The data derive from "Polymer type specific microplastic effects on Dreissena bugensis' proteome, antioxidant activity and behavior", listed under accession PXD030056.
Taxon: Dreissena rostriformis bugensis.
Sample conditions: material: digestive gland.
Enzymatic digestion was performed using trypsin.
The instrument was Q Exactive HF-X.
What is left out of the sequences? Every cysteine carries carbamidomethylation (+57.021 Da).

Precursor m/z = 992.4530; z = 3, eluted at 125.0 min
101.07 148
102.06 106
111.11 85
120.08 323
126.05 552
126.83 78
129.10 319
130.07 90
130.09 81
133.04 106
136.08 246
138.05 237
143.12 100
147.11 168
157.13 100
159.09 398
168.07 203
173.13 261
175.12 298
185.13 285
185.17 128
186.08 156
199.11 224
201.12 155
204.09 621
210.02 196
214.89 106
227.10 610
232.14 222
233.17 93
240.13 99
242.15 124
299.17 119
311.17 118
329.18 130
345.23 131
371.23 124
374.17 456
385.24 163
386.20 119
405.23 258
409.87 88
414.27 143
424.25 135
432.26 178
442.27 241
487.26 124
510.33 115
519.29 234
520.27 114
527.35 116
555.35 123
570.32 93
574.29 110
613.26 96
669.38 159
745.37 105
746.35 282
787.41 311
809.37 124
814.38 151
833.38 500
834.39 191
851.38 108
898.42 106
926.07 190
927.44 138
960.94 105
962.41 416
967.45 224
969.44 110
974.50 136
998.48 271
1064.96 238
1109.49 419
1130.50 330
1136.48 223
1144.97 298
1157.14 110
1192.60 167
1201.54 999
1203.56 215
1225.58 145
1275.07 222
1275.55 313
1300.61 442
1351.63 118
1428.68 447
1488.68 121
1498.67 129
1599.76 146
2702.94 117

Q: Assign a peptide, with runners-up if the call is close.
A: LSPEFLCSNDQDAFNKFESPEDVMR
Match probability: 90%

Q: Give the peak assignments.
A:
1201.54: y20^2
833.38: y7
374.17: internal PEF
1109.49: y9
962.41: y8
120.08: immonium F
175.12: y1
1144.97: y19^2
746.35: y6
173.13: a2
405.23: y3
1064.96: y18^2
1136.48: y19-NH3^2
1275.07: y21^2
201.12: b2
101.07: immonium Q
487.26: internal PEFL
1351.63: y11
574.29: b5
133.04: immonium C(cam)
898.42: y15-NH3^2
102.06: immonium E

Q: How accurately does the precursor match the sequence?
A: The expected m/z is 992.4444, making the error +8.7 ppm.

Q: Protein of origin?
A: Translation initiation factor eIF2B subunit beta (DPMN_092743, A0A9D4R0G2, Dreissena polymorpha), residues 277 to 301.

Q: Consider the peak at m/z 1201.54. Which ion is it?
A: At m/z 1201.54: y20^2, corresponding to the last 20 residues (LCSNDQDAFNKFESPEDVMR), charge 2+.